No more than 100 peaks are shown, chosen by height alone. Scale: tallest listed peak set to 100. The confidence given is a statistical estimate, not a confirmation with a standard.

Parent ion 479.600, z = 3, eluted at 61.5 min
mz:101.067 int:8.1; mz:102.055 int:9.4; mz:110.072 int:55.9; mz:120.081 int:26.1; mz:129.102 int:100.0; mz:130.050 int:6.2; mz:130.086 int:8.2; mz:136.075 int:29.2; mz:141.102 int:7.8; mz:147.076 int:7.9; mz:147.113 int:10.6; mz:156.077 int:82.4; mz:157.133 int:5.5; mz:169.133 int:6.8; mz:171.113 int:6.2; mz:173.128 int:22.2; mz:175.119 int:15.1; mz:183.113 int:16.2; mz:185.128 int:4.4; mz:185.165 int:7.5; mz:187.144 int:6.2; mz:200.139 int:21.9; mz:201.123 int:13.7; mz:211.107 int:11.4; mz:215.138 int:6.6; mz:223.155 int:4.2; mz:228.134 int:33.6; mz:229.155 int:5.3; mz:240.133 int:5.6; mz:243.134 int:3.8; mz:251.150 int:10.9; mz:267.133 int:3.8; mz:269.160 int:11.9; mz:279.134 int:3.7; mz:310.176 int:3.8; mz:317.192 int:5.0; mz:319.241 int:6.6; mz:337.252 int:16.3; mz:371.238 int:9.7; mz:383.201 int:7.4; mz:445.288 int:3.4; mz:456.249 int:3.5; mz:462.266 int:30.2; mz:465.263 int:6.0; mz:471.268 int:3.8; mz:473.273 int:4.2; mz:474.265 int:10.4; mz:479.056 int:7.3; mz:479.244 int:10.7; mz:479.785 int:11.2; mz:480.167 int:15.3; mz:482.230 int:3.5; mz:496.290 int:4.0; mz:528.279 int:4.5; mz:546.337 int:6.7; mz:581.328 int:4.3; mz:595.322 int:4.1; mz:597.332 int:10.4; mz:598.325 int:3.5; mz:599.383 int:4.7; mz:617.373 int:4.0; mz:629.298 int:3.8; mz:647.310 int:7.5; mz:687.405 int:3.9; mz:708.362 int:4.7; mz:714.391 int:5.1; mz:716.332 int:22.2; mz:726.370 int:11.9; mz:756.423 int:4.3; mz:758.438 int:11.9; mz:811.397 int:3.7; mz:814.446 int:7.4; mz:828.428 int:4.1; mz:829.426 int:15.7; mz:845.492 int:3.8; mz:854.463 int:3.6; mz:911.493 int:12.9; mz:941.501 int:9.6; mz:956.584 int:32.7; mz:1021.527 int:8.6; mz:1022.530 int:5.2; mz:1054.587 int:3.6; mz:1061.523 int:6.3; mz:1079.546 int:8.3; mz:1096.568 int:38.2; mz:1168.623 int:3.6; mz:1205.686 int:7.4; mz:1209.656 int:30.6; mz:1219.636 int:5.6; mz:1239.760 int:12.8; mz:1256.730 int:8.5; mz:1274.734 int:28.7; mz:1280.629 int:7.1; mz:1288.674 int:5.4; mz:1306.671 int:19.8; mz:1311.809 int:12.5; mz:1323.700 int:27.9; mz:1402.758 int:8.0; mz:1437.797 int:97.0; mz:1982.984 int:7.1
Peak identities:
156.08 → y1 +H
269.16 → y2 +L
383.20 → y3 +N
496.29 → y4 +L
597.33 → y5 +T
726.37 → y6 +E
854.46 → y7 +K
911.49 → y8 +G
456.25 → y8^2+
1096.57 → y10 +GQ
1209.66 → y11 +L
1323.70 → y12 +N
228.13 → b2 +IN
941.50 → b9
1054.59 → b10 +L
1168.62 → b11 +N
251.15 → y2-H2O
240.13 → y4-NH3^2+
708.36 → y6-H2O
1021.53 → y9-H2O
1079.55 → y10-NH3
1306.67 → y12-NH3
211.11 → b2-NH3
200.14 → a2
102.06 → E immonium
110.07 → H immonium
1022.53 → y9-H2O 13C
Match: INLGQGKETLNLH - confident, 99%
Modified residues: none
Source protein: Galectin-2 (Lgals2, Q9CQW5)
Position in protein: 33-45
Residues the ladder does not order: G4-Q5

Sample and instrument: The sample derives from Mus musculus. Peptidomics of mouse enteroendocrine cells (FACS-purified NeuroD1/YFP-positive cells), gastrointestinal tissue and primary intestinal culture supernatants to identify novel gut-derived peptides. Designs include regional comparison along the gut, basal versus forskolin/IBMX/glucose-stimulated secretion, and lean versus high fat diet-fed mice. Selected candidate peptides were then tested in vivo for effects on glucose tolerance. No digest: the peptides were measured without adding a protease. The measurements were made on Q Exactive.